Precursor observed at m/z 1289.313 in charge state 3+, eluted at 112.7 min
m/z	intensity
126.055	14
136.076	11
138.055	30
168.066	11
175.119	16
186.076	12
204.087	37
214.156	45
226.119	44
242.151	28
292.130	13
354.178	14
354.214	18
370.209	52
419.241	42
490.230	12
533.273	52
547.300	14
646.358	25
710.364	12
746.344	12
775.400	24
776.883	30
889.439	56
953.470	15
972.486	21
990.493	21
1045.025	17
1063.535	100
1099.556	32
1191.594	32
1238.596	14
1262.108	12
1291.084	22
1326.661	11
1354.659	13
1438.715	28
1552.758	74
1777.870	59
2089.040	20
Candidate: (+57.02)-ALQYIESQPQKPQQTYQPQPTYQPQQYQPFR
Match confidence: 0.70
Measured neutral mass: 3864.917 Da
Fragment matches:
175.119	y1
419.241	y3
547.300	y4
710.364	y5
1063.535	y8
1191.594	y9
1354.659	y10
1552.758	y12
776.883	y12(2+)
1777.870	y14
889.439	y14(2+)
953.470	y15(2+)
1262.108	y20(2+)
1438.715	y23(2+)
242.151	b2
370.209	b3
533.273	b4
646.358	b5
775.400	b6
990.493	b8
2089.040	b17
1045.025	b17(2+)
972.486	b8-18
1326.661	b11-17
214.156	a2
226.119	internal QP
292.130	internal QY
354.178	internal QPQ
354.214	internal PQK
490.230	internal TYQP
746.344	internal PQQTYQ
136.076	Y immonium

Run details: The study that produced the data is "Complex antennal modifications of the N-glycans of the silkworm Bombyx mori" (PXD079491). organism=Bombyx mori. Silkworm proteins, HILIC-enriched and trypsin-digested in solution (or gel bands in-gel digested), run on an Ultimate 3000 nano-HPLC with PepMap precolumn and a Q Exactive HF by LC-MS/MS. The sample: extract: HILIC glycopeptide enrichment, trypsin in-solution digest. The digestion used trypsin. Tandem mass spectra were obtained on Q Exactive HF by means of HCD fragmentation.